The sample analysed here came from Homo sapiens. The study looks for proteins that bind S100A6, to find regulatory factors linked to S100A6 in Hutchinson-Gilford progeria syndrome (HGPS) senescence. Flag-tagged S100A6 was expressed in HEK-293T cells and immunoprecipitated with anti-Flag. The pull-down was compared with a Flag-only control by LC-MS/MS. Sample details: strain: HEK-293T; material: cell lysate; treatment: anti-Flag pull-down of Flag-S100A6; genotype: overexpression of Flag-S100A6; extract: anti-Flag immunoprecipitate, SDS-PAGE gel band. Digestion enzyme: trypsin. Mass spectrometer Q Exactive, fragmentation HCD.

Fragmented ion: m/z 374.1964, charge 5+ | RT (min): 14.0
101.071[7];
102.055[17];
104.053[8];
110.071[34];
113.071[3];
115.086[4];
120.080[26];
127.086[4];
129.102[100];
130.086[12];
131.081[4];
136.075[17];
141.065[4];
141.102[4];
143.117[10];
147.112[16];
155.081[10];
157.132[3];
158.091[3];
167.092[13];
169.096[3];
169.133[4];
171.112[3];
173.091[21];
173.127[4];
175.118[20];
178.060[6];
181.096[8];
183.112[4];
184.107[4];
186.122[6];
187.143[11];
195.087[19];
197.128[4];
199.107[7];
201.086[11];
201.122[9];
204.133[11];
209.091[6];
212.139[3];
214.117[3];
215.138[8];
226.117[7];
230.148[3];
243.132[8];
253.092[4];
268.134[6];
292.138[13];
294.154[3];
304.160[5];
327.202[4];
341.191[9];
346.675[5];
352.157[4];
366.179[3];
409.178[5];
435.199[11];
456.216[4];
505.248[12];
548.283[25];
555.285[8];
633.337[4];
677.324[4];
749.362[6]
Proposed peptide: (cam)-DKPHVNVGTIGHVDHGK
Posterior probability: 45%
Also possible: DKPH(cam)VNVGTIGHVDHGK, probability 20%; anything else, probability 35%
Observed mass: 1865.946 Da
Fragment ions (first sequence):
* 147.11 = y1
* 204.13 = y2
* 341.19 = y3
* 456.22 = y4
* 555.29 = y5
* 346.68 = y6++
* 749.36 = y7
* 268.13 = b4++
* 129.10 = y1-H2O
* 130.09 = y1-NH3
* 186.12 = y2-H2O
* 366.18 = b6-NH3++
* 110.07 = Imm-H